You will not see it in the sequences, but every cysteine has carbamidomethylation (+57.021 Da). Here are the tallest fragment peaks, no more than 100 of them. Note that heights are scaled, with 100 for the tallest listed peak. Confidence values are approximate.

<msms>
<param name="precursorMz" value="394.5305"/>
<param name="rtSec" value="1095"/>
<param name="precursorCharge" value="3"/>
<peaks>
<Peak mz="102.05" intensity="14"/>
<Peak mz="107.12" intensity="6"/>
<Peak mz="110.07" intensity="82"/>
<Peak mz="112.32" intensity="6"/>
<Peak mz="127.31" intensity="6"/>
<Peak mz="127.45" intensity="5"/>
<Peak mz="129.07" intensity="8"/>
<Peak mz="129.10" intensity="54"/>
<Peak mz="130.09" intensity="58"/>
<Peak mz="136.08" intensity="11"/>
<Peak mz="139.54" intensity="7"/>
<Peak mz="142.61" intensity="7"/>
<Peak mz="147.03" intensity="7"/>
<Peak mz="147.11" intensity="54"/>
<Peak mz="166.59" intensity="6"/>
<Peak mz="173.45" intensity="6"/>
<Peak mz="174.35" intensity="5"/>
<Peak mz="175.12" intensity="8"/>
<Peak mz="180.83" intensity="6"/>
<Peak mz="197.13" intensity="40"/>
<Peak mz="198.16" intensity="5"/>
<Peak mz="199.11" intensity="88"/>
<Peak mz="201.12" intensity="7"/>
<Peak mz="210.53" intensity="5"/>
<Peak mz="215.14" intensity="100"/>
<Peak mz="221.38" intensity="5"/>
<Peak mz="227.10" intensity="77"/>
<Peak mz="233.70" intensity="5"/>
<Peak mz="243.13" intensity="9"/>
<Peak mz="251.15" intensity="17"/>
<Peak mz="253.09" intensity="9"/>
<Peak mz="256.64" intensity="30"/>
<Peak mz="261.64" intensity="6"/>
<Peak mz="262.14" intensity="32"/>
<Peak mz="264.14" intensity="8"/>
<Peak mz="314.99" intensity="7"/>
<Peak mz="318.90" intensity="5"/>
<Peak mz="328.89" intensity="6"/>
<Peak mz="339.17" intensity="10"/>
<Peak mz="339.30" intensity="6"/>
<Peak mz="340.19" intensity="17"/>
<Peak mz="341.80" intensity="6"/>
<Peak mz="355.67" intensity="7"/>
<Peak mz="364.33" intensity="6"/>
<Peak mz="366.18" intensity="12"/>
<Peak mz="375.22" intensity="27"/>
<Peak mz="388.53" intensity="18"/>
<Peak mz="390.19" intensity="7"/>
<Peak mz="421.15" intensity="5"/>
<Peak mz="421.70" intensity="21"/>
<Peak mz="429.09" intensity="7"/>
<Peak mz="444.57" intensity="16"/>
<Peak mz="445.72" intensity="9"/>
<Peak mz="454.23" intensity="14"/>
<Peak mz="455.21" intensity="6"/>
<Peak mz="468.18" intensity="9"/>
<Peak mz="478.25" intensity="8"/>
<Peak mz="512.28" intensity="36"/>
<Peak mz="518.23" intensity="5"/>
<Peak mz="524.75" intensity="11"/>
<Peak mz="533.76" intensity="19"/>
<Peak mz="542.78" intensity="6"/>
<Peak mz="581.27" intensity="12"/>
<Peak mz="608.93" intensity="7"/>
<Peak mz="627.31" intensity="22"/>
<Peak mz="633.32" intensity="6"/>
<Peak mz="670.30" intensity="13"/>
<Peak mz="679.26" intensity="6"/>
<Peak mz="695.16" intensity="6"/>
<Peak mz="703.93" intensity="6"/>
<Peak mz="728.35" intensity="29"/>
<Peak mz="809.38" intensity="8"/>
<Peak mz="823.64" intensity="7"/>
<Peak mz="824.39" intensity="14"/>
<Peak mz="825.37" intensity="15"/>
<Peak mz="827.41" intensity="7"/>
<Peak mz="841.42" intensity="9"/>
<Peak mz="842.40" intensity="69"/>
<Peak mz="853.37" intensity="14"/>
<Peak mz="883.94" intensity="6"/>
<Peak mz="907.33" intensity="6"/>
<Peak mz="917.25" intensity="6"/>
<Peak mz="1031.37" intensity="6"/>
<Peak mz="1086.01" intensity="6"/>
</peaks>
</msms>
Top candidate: PEINTN[Deamidated]HLDK - near certain, 99%
PTMs: deamidation on N6; Chemical formula: C50H80N14O19; Error: -2.3 ppm; Share of listed intensity explained: 70%; Backbone bonds with an ion: 8 of 9; Order taken from the database: P1-E2
What each peak is: 147.11 [y1], 262.14 [y2], 375.22 [y3], 512.28 [y4], 256.64 [y4^2], 627.31 [y5], 728.35 [y6], 842.40 [y7], 421.70 [y7^2], 478.25 [y8^2], 227.10 [b2], 340.19 [b3], 454.23 [b4], 670.30 [b6], 129.10 [y1-18], 130.09 [y1-17], 355.67 [y6-18^2], 824.39 [y7-18], 825.37 [y7-17], 533.76 [y9-18^2], 199.11 [a2], 388.53 [prec-18^3], 215.14 [int. EI-28], 243.13 [int. EI], 251.15 [int. HL], 253.09 [int. N[Deamidated]H], 366.18 [int. N[Deamidated]HL], 468.18 [int. NTN[Deamidated]H], 102.05 [imm(E)], 110.07 [imm(H)]

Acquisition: The biological material was derived from Homo sapiens. Sample details: clinical group: histologically normal; time: fetal; material: liver; extract: SDS-PAGE gel protein fractionation; method: gel fractionation, LTQ Orbitrap Velos; fraction: 18. Cleaved with trypsin. Fragmentation method: HCD.